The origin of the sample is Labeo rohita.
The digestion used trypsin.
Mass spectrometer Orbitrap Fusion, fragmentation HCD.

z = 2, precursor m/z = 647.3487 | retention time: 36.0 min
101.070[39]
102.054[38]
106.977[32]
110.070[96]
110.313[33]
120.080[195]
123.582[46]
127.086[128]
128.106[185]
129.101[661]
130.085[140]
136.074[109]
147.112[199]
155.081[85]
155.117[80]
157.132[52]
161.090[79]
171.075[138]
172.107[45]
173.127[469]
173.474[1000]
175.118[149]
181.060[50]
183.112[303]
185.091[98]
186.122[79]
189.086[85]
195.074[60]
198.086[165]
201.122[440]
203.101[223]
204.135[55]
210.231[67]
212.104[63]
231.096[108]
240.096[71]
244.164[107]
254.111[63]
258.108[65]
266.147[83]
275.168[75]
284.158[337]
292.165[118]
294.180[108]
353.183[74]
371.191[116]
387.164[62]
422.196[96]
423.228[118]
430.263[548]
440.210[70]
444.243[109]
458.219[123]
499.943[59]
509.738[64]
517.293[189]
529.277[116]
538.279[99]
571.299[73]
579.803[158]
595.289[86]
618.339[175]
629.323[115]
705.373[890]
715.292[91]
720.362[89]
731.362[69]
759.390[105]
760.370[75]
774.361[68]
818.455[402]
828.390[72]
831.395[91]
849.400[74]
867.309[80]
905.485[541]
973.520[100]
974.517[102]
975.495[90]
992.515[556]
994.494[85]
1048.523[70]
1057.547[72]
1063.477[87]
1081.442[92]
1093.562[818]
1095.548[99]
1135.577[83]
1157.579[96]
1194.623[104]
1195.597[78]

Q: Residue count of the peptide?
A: 13 amino acid residues.

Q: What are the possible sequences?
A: VTTSSLSTSPSVK (firm, 99%)

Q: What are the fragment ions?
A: 129.101 y1-H2O; 130.085 y1-NH3; 147.112 y1; 161.090 int(TS-CO); 171.075 int(TS-H2O); 173.127 a2; 183.112 b2-H2O; 185.091 int(SP); 189.086 int(TS); 201.122 b2; 203.101 int(TT); 284.158 b3-H2O; 371.191 b4-H2O; 430.263 y4; 444.243 y9-H2O++; 458.219 b5-H2O; 517.293 y5; 538.279 y11-H2O++; 571.299 b6-H2O; 618.339 y6; 705.373 y7; 759.390 b8-H2O; 818.455 y8; 905.485 y9; 974.517 y10-H2O; 975.495 y10-NH3; 992.515 y10; 1093.562 y11; 1194.623 y12

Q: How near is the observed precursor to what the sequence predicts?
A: Taking 647.3485 as the calculated m/z, the error equals +0.4 ppm.

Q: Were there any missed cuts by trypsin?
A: There are none.

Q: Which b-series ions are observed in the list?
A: b2.

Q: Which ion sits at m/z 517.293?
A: The ion at m/z 517.293 is y5, corresponding to the last 5 residues (SPSVK), charge 1+.